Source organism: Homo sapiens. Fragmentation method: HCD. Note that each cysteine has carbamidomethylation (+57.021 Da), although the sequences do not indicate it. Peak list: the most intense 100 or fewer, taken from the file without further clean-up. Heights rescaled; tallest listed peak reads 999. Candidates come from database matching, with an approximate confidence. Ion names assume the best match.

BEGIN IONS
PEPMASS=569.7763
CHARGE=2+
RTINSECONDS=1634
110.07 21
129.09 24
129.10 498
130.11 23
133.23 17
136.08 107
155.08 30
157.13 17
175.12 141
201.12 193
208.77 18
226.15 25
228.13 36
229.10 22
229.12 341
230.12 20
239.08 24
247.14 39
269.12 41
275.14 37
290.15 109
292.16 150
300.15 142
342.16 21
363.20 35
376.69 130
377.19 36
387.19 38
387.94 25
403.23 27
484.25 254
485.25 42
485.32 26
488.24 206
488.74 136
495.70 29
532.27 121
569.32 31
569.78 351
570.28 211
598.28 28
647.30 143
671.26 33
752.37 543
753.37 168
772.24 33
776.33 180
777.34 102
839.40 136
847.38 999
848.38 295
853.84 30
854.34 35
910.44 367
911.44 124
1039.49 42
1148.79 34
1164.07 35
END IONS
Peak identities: 175.12 (y1), 290.15 (y2), 484.25 (y4), 598.28 (y5), 376.69 (y7(2+)), 839.40 (y8), 910.44 (y9), 1039.49 (y10), 229.12 (b2), 300.15 (b3), 387.19 (b4), 752.37 (b8), 201.12 (a2), 569.78 (precursor(2+)), 155.08 (internal-PG), 269.12 (internal-PGN), 230.12 (b2 13C), 377.19 (y7(2+) 13C), 485.25 (y4 13C), 570.28 (precursor(2+) 13C), 753.37 (b8 13C), 911.44 (y9 13C)
Match: VEASPGNPPDR 0.99
Molecular formula: C47H75N15O18 | Theoretical neutral mass: 1137.5415 Da | Precursor error: -3.0 ppm | Matched intensity: 49% | Residues whose order the peaks leave open: P5-G6